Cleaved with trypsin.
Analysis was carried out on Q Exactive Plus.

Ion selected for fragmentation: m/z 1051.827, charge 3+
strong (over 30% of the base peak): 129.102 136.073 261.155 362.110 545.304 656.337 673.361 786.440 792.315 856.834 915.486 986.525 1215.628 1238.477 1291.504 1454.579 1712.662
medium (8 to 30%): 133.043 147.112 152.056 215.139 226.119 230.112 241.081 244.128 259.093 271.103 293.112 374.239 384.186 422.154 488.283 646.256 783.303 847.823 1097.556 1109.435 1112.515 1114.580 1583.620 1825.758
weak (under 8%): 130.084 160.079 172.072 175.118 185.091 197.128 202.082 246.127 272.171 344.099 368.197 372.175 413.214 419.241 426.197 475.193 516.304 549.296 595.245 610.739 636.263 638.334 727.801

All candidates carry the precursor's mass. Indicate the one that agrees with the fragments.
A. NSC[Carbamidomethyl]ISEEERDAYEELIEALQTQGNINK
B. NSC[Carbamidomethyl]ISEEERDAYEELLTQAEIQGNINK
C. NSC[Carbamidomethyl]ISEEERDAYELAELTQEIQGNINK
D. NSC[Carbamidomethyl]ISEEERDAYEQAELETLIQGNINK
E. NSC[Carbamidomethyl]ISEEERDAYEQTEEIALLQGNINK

It's B: NSC[Carbamidomethyl]ISEEERDAYEELLTQAEIQGNINK. Matched b and y ion counts: 20 for A, 24 for B, 18 for C, 17 for D and 17 for E.

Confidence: high
Assignments: y1 = 147.112, y2 = 261.155, y3 = 374.239, y4 = 488.283, y5 = 545.304, y6 = 673.361, y7 = 786.440, y8 = 915.486, y9 = 986.525, y10 = 1114.580, y11 = 1215.628, b2 = 202.082, b3 = 362.110, b4 = 475.193, b10++ = 610.739, b11 = 1291.504, b11++ = 646.256, b12 = 1454.579, b12++ = 727.801, b13 = 1583.620, b13++ = 792.315, b14 = 1712.662, b14++ = 856.834, b15 = 1825.758, y1-H2O = 129.102, y1-NH3 = 130.084, y2-NH3 = 244.128, y6-NH3 = 656.337, y10-NH3 = 1097.556, b3-H2O = 344.099, b13-H2O++ = 783.303, b14-H2O++ = 847.823, internal GN = 172.072, internal LT-H2O = 197.128, internal LT = 215.139, internal TQ = 230.112, internal EE-H2O = 241.081, internal EE = 259.093, internal YE = 293.112, internal EEL = 372.175, internal IQGN = 413.214, internal YEE = 422.154, imm(C(cam)) = 133.043, imm(Y) = 136.073